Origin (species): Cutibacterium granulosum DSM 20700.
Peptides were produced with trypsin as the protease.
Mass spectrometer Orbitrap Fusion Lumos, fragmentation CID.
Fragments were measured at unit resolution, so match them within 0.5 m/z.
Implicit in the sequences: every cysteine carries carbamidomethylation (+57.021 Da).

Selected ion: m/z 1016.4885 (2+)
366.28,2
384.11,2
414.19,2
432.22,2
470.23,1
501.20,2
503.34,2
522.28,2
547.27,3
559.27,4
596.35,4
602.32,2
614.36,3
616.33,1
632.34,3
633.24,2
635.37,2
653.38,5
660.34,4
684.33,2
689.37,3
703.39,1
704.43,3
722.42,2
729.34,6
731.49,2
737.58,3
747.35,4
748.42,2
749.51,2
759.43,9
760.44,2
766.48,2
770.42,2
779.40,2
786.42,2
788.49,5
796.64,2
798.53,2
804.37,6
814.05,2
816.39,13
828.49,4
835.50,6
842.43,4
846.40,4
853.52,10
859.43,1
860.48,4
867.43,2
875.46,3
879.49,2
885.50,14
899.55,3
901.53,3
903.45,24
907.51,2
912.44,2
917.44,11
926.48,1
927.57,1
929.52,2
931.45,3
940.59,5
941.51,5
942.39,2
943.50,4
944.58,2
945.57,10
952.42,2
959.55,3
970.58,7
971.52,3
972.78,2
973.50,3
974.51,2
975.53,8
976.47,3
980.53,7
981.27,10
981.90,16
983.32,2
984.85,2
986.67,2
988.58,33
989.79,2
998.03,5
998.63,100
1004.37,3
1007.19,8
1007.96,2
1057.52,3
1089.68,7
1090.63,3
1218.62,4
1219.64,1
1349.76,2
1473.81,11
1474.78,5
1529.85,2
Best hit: LDDTNPGTENPEFVQSIR (0.90)
Modifications: none
Precursor error: +3.9 ppm
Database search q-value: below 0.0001
Residues whose order the peaks leave open: L1-N5, P6-T8, P11-E12, Q15-R18
Assignments: [(503.34, "y4"), (559.27, "b5"), (602.32, "y5"), (731.49, "y6-18"), (749.51, "y6"), (860.48, "y7-18"), (943.50, "b9"), (944.58, "b9 13C"), (975.53, "y8"), (976.47, "y8 13C"), (1007.19, "precursor-18^2+"), (1057.52, "b10"), (1089.68, "y9"), (1090.63, "y9 13C"), (1218.62, "y10"), (1219.64, "y10 13C"), (1473.81, "y13"), (1474.78, "y13 13C")]